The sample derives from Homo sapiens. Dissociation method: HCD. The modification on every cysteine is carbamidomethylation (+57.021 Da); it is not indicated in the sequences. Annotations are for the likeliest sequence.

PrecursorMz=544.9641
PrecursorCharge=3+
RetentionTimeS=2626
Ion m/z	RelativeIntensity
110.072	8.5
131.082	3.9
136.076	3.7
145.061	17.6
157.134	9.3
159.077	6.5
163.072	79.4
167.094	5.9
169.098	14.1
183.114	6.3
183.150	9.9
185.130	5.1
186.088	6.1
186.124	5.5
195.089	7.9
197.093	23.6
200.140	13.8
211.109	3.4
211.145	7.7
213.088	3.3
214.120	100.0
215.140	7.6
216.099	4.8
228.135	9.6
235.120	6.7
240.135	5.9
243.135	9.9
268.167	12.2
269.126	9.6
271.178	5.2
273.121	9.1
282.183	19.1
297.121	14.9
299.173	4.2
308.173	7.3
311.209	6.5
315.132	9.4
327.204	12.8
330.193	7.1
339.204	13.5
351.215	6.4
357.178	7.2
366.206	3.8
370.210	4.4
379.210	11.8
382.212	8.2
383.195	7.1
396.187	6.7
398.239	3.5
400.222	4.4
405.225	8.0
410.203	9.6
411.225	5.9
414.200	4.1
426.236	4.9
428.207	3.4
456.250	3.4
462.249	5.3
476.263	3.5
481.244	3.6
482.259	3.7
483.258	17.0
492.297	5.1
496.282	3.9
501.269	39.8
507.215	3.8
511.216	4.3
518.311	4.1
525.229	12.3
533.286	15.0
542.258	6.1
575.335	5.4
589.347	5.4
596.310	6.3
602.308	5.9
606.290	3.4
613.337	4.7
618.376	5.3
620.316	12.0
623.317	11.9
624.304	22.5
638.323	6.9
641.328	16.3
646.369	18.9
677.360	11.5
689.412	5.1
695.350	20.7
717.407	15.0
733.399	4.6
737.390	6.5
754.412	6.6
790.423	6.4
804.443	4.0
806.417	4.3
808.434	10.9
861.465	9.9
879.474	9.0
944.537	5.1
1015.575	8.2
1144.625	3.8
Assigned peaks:
- 163.07: y2 +SG
- 501.27: y6
- 638.32: y7 +H
- 695.35: y8 +G
- 808.43: y9 +L
- 879.47: y10 +A
- 214.12: b2 +VN
- 327.20: b3 +I
- 456.25: b4 +E
- 641.33: b7 +GGA
- 754.41: b8 +I
- 145.06: y2-18
- 216.10: y3-18
- 273.12: y4-18
- 483.26: y6-18
- 620.32: y7-18
- 790.42: y9-18
- 861.47: y10-18
- 197.09: b2-17
- 623.32: b7-18
- 624.30: b7-17
- 737.39: b8-17
- 186.12: a2
- 613.34: a7
- 131.08: internal AS-28
- 157.13: internal AI-28
- 159.08: internal AS
- 167.09: internal GH-28
- 183.15: internal PL-28
- 185.13: internal AI
- 186.09: internal GGA
- 195.09: internal GH
- 200.14: internal NI-28
- 211.15: internal PL
- 215.14: internal IE-28
- 228.14: internal NI
- 235.12: internal HP
- 243.14: internal IE
- 268.17: internal PLG
- 299.17: internal GGAI
- 308.17: internal LGH
- 315.13: internal EGGA
- 339.20: internal PLGA
- 357.18: internal NIE
- 379.21: internal ALGH
- 405.23: internal LGHP
- 414.20: internal NIEG
- 426.24: internal PLGAS
- 110.07: imm H
Candidate peptides:
  VNIEGGAIALGHPLGASG [0.99]
PTMs: none; Calculated mass: 1631.8631 Da; Mass error: +4.5 ppm; Bond coverage: 10 of 17; Protein: Acetyl-CoA acetyltransferase, cytosolic (ACAT2, Q9BWD1); Protein positions: 342-359; Species: Homo sapiens; Observed mass: 1631.870 Da